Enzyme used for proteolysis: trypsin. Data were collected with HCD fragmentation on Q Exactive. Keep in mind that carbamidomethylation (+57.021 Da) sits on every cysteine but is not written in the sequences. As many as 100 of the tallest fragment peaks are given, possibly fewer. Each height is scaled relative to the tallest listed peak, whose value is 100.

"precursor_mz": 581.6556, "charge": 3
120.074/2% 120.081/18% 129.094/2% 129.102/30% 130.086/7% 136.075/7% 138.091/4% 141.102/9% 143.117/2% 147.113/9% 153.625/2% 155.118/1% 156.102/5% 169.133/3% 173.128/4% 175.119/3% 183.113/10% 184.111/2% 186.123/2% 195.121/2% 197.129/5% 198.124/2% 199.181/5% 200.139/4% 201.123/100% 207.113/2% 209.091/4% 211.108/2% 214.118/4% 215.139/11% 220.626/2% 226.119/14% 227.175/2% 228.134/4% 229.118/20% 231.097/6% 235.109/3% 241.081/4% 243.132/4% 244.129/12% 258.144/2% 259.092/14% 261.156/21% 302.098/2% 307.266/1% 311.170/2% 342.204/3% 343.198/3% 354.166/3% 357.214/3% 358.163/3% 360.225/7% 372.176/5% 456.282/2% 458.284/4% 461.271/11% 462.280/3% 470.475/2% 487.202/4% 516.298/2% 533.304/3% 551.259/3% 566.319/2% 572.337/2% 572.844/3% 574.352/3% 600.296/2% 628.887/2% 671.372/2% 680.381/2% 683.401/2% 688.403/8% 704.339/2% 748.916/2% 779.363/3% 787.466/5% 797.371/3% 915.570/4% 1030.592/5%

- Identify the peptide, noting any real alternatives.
  DLEELLDKVNITVNK (confidence 99%)

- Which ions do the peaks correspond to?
  129.102 = y1-H2O, 130.086 = y1-NH3, 147.113 = y1, 186.123 = internal VN-CO, 197.129 = internal IT-H2O, 199.181 = internal LL-CO, 200.139 = internal NI-CO, 201.123 = a2, 211.108 = b2-H2O, 214.118 = internal VN, 215.139 = internal IT, 227.175 = internal LL, 228.134 = internal NI, 229.118 = b2, 231.097 = internal EE-CO, 241.081 = internal EE-H2O, 243.132 = internal LE, 244.129 = y2-NH3, 259.092 = internal EE, 261.156 = y2, 342.204 = internal LLD, 343.198 = y3-NH3, 354.166 = internal LEE-H2O, 357.214 = internal LDK, 358.163 = b3, 360.225 = y3, 372.176 = internal LEE, 456.282 = internal LDKV, 458.284 = y8 2+, 461.271 = y4, 487.202 = b4, 572.337 = y10 2+, 572.844 = y10 2+ iso1, 574.352 = y5, 600.296 = b5, 628.887 = y11 2+, 671.372 = y6-NH3, 688.403 = y6, 748.916 = y13-H2O 2+, 787.466 = y7, 915.570 = y8, 1030.592 = y9